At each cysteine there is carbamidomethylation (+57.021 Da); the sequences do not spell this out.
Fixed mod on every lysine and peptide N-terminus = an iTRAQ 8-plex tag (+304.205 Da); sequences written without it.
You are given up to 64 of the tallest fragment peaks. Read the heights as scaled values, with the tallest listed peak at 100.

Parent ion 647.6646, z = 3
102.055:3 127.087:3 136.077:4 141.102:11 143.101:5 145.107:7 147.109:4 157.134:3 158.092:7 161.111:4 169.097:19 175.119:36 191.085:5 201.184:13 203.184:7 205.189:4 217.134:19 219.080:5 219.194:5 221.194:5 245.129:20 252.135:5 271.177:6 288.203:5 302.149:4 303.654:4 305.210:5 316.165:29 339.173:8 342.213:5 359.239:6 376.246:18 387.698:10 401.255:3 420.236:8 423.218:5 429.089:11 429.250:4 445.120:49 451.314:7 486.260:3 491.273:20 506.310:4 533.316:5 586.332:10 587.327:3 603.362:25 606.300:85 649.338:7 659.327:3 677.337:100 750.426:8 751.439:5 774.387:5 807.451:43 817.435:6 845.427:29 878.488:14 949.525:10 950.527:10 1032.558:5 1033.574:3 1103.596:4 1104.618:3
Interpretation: ADDAPAM[Oxidation]AAGFPFALR
Conf.: secure, 99%
Molecular formula: C80[13C]7H133N22[15N]O25S
Precursor mass error: -2.5 ppm
Bond coverage: 15 of 15
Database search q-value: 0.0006
Order taken from the database: none
Fragment matches:
175.119,y1 +R
288.203,y2 +L
359.239,y3 +A
506.310,y4 +F
603.362,y5 +P
750.426,y6 +F
807.451,y7 +G
878.488,y8 +A
949.525,y9 +A
376.246,b1 +A
491.273,b2 +D
606.300,b3 +D
677.337,b4 +A
774.387,b5 +P
845.427,b6 +A
158.092,y1-NH3
271.177,y2-NH3
342.213,y3-NH3
586.332,y5-NH3
1032.558,y10-CH4SO
1103.596,y11-CH4SO
659.327,b4-H2O
649.338,a4
817.435,a6
141.102,internal AP-CO
169.097,internal AP
191.085,internal AM[Oxidation]-CO
217.134,internal FP-CO
219.080,internal AM[Oxidation]
245.129,internal FP
302.149,internal GFP
316.165,internal PFA
429.250,internal PFAL
305.210,whole tag
587.327,y5-NH3 13C
751.439,y6 13C
950.527,y9 13C
1033.574,y10-CH4SO 13C

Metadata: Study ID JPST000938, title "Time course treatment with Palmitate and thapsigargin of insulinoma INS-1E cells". The origin of the sample is Rattus rattus. Sample conditions: material: INS-1E insulinoma cells; strain: INS-1E. Digest: trypsin. Fragment spectra were generated by HCD and measured on LTQ Orbitrap Velos.